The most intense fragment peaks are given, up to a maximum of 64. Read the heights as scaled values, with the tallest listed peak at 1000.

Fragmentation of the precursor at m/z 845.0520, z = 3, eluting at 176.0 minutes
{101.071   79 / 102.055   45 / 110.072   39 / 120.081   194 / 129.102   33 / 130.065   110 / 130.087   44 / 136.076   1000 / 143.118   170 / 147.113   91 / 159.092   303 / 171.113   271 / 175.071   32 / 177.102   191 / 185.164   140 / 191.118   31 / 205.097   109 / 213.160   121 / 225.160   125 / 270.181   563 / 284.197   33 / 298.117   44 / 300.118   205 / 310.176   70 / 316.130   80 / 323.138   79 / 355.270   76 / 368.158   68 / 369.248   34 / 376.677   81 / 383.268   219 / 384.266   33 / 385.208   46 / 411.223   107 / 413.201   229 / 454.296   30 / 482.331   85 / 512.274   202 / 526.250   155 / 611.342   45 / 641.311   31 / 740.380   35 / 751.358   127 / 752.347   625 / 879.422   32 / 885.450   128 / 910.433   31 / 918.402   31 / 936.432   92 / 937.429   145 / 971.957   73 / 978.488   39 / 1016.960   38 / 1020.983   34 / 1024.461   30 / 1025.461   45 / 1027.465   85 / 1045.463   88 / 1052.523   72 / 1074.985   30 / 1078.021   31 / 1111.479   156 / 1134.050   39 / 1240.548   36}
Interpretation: GFYPSDIVVEWESSGQPEN[+0.9840]TYK (secure)
PTMs: deamidation on N19; Calculated monoisotopic mass: 2532.1333 Da; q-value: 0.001
Fragment ions:
mz,ion
101.071,Q immonium
102.055,E immonium
120.081,F immonium
129.102,y1-H2O
130.087,y1-NH3
136.076,Y immonium
147.113,y1
159.092,W immonium
175.071,internal SS
177.102,a2
185.164,internal IV-CO
205.097,b2
213.160,internal IV
298.117,internal EW-H2O
300.118,internal PSD
310.176,y2
316.130,internal EW
368.158,b3
376.677,y6++
411.223,y3
413.201,internal PSDI
512.274,internal PSDIV
526.250,y4
611.342,internal PSDIVV
752.347,y6
879.422,b8
937.429,y8
978.488,b9
1024.461,y9
1074.985,y19-NH3++
1111.479,y10
1240.548,y11

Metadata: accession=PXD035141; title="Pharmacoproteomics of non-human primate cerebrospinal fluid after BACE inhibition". Organism of origin: Macaca mulatta. CSF (50 µL) digested with LysC and trypsin by FASP, desalted on C18 STAGE tips. 1 µg peptides on EASY-nLC 1000, 50 cm C18 column, 270 min gradient, Q Exactive, top 10 fragmentation, label-free quantification. Experimental condition: material: cerebrospinal fluid. Proteins were digested with trypsin. Recorded with HCD fragmentation (instrument: Q Exactive).